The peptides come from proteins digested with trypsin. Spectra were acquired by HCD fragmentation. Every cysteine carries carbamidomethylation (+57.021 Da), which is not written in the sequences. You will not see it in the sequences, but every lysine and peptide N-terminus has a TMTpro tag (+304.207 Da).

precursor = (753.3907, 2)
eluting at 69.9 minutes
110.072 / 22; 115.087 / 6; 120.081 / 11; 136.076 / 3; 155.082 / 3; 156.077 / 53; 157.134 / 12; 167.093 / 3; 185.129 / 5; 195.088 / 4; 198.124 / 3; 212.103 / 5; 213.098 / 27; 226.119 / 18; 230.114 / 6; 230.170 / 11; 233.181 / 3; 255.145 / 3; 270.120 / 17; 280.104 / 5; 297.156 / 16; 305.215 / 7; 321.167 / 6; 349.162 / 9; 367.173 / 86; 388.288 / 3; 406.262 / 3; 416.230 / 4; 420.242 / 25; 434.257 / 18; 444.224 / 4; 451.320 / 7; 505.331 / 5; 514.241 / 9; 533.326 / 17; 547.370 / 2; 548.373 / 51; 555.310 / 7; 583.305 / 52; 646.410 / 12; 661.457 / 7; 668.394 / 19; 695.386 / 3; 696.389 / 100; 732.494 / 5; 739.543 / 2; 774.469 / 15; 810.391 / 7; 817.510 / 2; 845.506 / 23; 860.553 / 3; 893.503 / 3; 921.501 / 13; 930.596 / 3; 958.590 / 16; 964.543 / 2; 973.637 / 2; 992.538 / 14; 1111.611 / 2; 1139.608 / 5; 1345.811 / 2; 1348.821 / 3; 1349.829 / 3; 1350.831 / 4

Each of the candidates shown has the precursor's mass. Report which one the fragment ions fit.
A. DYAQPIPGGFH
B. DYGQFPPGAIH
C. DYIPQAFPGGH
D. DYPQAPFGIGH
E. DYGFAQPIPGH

Chosen: C (DYIPQAFPGGH).

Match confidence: confident, 99%
What each peak is: H immonium = 110.072 | F immonium = 120.081 | Y immonium = 136.076 | int PG = 155.082 | y1+ = 156.077 | y2-H2O+ = 195.088 | int PQ-CO = 198.124 | int PGG = 212.103 | y2+ = 213.098 | int PQ = 226.119 | y3+ = 270.120 | int PQA = 297.156 | whole tag = 305.215 | y4-H2O+ = 349.162 | y4+ = 367.173 | b1+ = 420.242 | int PQAF = 444.224 | y5+ = 514.241 | a2+ = 555.310 | b2+ = 583.305 | a3+ = 668.394 | b3+ = 696.389 | y8+ = 810.391 | a5+ = 893.503 | b5+ = 921.501 | a6+ = 964.543 | b6+ = 992.538 | a7+ = 1111.611 | b7+ = 1139.608